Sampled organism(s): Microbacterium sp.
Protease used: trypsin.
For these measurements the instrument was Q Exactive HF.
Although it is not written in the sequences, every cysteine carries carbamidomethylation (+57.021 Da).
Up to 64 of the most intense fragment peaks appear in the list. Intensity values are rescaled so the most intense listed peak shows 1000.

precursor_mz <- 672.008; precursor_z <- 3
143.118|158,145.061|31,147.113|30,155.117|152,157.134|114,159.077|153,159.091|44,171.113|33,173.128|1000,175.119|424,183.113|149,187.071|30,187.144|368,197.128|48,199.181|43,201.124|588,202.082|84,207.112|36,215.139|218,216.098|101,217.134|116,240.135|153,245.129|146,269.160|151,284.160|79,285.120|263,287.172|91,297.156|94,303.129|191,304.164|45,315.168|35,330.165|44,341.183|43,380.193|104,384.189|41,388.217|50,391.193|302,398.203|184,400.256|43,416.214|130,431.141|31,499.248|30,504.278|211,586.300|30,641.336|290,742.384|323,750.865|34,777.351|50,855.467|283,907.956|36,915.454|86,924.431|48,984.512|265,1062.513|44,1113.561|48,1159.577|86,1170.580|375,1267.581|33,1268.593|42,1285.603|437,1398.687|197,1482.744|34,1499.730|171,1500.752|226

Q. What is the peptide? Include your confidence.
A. VTGGSITLDGEELTHLSER
Confidence in the match: near certain

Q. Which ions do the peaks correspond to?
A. 145.061: GS internal, 159.077: TG internal, 173.128: a2, 175.119: y1, 183.113: b2-H2O, 187.071: GE internal, 187.144: IT-CO internal, 197.128: IT-H2O internal, 201.124: b2, 202.082: GGS internal, 215.139: IT internal, 216.098: TGG internal, 240.135: b3-H2O, 287.172: a4, 297.156: b4-H2O, 303.129: TGGS internal, 304.164: y2, 315.168: b4, 330.165: TLD internal, 384.189: b5-H2O, 391.193: y3, 431.141: DGEE internal, 504.278: y4, 641.336: y5, 742.384: y6, 855.467: y7, 984.512: y8, 1113.561: y9, 1170.580: y10, 1267.581: y11-H2O, 1268.593: y11-H2O 13C, 1285.603: y11, 1398.687: y12, 1499.730: y13

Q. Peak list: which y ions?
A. y1, y2, y3, y4, y5, y6, y7, y8, y9, y10, y11, y12 and y13.

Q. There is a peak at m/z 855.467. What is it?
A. What appears at m/z 855.467 is y7, namely the last 7 residues (LTHLSER), charge 1+.

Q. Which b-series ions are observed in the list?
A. b2 and b4.

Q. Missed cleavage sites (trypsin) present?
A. Missed cleavages: none.